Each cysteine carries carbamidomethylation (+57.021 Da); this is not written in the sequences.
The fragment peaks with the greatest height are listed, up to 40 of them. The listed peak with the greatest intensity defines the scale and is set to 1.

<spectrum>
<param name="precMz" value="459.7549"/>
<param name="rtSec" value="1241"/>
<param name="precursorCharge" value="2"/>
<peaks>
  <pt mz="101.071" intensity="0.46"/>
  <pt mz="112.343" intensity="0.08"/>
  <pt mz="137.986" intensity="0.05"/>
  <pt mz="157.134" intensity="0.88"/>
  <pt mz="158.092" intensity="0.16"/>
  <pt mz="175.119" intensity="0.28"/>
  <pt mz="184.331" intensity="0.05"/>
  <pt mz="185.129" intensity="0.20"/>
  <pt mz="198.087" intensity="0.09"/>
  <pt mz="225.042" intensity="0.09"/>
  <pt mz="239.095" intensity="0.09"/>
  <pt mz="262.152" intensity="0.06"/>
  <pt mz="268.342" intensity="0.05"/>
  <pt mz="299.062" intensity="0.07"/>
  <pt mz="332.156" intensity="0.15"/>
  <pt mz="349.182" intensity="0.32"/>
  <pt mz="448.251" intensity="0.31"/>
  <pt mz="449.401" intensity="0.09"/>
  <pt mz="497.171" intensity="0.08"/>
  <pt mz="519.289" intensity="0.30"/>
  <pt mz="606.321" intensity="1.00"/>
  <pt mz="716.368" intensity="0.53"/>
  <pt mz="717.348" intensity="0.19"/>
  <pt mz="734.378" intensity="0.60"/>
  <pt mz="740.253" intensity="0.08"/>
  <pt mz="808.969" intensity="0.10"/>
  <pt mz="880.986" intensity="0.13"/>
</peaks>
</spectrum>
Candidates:
1. ALQSAVSSR - 99%
Mods: none; Calculated monoisotopic mass: 917.4930 Da; Bonds covered: 7 of 8; Stretches of unproven order: A1-L2
Peak identities: 101.071 immonium Q | 157.134 a2+ | 158.092 y1-NH3+ | 175.119 y1+ | 185.129 b2+ | 262.152 y2+ | 332.156 y3-NH3+ | 349.182 y3+ | 448.251 y4+ | 519.289 y5+ | 606.321 y6+ | 716.368 y7-H2O+ | 717.348 y7-NH3+ | 734.378 y7+

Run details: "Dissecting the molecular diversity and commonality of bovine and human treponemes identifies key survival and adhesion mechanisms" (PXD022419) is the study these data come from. The sample: organism: Treponema pedis; material: cell pellet. Digestion of the proteins employed trypsin. The instrument was Q Exactive.